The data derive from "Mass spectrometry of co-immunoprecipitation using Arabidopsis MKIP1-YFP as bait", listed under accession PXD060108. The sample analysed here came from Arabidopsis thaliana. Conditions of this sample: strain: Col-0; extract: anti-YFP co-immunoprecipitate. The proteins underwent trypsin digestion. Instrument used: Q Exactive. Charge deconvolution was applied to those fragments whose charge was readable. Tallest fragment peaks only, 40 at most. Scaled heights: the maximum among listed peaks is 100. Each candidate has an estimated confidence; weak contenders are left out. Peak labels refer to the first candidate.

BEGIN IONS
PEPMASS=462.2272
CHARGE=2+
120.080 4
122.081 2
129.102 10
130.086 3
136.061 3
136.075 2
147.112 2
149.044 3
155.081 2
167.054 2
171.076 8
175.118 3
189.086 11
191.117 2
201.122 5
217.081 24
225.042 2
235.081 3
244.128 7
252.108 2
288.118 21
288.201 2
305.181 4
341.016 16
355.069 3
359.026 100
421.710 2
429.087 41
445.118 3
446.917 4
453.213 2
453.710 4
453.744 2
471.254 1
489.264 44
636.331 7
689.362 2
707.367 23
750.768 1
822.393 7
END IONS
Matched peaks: y1 at 147.112, y3 at 305.181, y5 at 489.264, y6 at 636.331, y7 at 707.367, y8 at 822.393, b2 at 217.081, b3 at 288.118, y1-H2O at 129.102, y1-NH3 at 130.086, y2-NH3 at 201.122, y5-H2O at 471.254, y7-H2O at 689.362, a2 at 189.086, parent-NH3(2+) at 453.710, F immonium at 120.080
Best hit: TDAFPSSAK - 99%
Chemical formula: C40H62N10O15
Precursor mass error: +0.3 ppm
Explained intensity: 44%
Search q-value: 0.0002